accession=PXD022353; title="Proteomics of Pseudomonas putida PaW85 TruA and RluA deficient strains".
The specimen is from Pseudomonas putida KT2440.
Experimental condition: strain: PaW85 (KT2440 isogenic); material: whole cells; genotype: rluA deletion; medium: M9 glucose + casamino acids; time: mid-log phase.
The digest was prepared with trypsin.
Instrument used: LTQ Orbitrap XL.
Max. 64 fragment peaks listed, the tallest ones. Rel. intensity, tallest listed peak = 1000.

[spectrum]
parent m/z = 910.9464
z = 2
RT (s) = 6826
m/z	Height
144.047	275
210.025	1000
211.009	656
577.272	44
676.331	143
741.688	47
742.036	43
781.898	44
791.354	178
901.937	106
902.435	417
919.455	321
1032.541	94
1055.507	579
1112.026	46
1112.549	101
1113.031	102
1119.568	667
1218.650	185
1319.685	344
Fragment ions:
m/z 577.272: y6
m/z 676.331: y7 +V
m/z 791.354: y8 +D
m/z 919.455: y9 +K
m/z 1032.541: y10 +I
m/z 1119.568: y11 +S
m/z 1218.650: y12 +V
m/z 1319.685: y13 +T
m/z 781.898: y15^2 +GW
m/z 902.435: b9
m/z 901.937: p-H2O^2
ID: NGSGWTVSIKDVNSGGSR, firm
Modifications: none
Elemental formula: C75H121N25O28
Mass error: -1.7 ppm
Share of listed intensity explained: 47%
Protein match: Probable malate:quinone oxidoreductase 1 (mqo1, Q88PU7)
Protein positions: 214-231
Species: Pseudomonas putida
Measured neutral mass: 1819.878 Da